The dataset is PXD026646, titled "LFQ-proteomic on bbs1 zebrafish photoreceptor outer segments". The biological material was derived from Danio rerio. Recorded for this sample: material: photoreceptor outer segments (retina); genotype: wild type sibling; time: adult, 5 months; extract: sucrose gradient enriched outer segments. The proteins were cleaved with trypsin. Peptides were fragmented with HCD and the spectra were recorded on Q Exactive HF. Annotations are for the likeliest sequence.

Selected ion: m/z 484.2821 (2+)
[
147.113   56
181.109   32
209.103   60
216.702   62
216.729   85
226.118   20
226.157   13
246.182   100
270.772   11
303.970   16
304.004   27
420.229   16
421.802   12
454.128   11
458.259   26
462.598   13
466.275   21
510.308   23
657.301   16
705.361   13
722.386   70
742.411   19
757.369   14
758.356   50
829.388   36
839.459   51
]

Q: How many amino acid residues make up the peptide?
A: It has 9 residues.

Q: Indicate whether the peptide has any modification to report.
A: No, none to report.

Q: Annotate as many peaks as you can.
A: 147.113 y1; 226.157 b2; 246.182 y2; 420.229 y8(2+); 458.259 y4; 510.308 b5; 705.361 b7-17; 722.386 b7; 742.411 y7; 839.459 y8

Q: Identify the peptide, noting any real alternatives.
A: {"KPANVPDVK": 0.99}

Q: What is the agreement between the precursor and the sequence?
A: Theoretical m/z 484.2822; mass error -0.2 ppm.

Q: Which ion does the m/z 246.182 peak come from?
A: The ion y2 gives the peak at m/z 246.182; it corresponds to the last 2 residues (VK), charge 1+.